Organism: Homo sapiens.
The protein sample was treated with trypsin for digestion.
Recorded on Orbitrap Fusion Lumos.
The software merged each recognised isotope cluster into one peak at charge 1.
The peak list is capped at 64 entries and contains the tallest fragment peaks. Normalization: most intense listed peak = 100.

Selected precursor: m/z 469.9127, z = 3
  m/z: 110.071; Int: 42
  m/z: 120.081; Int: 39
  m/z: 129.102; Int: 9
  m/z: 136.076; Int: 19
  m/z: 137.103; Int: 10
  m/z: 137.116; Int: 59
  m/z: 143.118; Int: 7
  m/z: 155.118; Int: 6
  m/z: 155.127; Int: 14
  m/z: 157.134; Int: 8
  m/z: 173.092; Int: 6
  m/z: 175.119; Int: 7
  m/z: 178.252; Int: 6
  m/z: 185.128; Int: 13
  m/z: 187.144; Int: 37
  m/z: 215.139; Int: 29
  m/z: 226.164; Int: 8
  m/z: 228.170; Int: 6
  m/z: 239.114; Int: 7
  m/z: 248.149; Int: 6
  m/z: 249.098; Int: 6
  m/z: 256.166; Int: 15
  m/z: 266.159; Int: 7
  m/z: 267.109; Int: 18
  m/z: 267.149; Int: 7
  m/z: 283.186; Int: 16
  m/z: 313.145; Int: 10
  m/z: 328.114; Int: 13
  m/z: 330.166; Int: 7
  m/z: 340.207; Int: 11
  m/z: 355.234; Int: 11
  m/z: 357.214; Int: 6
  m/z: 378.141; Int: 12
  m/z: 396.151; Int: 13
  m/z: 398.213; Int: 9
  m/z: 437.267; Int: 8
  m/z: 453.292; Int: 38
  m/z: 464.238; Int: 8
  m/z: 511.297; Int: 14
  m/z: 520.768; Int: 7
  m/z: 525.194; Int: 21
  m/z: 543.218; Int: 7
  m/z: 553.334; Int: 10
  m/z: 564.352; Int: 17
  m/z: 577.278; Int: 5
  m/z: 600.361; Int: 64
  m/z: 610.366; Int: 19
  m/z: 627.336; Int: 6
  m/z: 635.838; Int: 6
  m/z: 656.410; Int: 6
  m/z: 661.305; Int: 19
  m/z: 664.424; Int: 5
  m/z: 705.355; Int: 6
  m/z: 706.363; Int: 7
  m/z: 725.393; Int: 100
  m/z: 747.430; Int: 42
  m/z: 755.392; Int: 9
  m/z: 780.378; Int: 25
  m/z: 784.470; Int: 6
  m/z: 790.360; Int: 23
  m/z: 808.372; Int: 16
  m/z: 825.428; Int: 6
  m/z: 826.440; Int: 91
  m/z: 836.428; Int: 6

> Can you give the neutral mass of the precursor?
The m/z less the proton mass (1.00728), all multiplied by 3, is 1406.716 Da.

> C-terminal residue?
Lysine (K)

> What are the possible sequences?
HEEEK[Label:13C(6)15N(2)]FFLNAK[Label:13C(6)15N(2)] (prob. 99%)

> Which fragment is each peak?
600.361 (y5) | 137.116 (y1-H2O) | 110.071 (imm(H)) | 747.430 (y6) | 120.081 (imm(F)) | 453.292 (y4) | 780.378 (a6) | 790.360 (b6-H2O) | 525.194 (b4) | 661.305 (b5) | 267.109 (b2) | 808.372 (b6) | 155.127 (y1) | 396.151 (b3) | 378.141 (b3-H2O) | 340.207 (y3) | 226.164 (y2) | 464.238 (prec-NH3^3+) | 239.114 (a2) | 249.098 (b2-H2O) | 635.838 (y10^2+)

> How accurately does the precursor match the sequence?
Compared with the calculated m/z (469.9128), the error amounts to -0.2 ppm.

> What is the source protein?
Dolichyl-phosphate beta-glucosyltransferase (ALG5, Q9Y673), residues 40 to 50.

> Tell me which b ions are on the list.
b2, b3, b4, b5 and b6.

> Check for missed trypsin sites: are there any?
It has none.